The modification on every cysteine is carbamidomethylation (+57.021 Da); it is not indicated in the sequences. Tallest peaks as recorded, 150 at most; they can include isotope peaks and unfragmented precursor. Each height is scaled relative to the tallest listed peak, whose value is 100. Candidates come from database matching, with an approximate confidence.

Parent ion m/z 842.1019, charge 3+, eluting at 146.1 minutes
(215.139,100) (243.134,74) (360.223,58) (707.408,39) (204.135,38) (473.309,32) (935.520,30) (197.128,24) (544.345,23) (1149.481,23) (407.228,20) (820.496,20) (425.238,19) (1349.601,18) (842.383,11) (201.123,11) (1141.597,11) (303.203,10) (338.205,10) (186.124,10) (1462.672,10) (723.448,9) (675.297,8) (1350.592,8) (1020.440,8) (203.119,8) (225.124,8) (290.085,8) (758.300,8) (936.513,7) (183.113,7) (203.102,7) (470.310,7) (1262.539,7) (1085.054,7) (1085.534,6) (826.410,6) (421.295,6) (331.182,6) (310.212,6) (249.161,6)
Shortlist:
- ELLSIEQNRDDYLDIYAIGVGK (probable, 90%)
Formula: C112H178N28O38; Monoisotopic mass: 2523.2857 Da; Backbone bonds with an ion: 10 of 21; Neutral mass: 2523.284 Da; Residues the ladder does not order: E1-L2, S4-L13, G21-K22
Annotated peaks:
183.113 → int. LS-H2O
186.124 → y2-H2O
201.123 → int. LS
204.135 → y2
215.139 → a2
225.124 → b2-H2O
243.134 → b2
303.203 → y3
338.205 → b3-H2O
360.223 → y4
425.238 → b4-H2O
473.309 → y5
544.345 → y6
707.408 → y7
820.496 → y8
935.520 → y9
1085.054 → y19 2+
1141.597 → y20 2+

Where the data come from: Peptides were produced with trypsin as the protease. Acquired on Q Exactive Plus.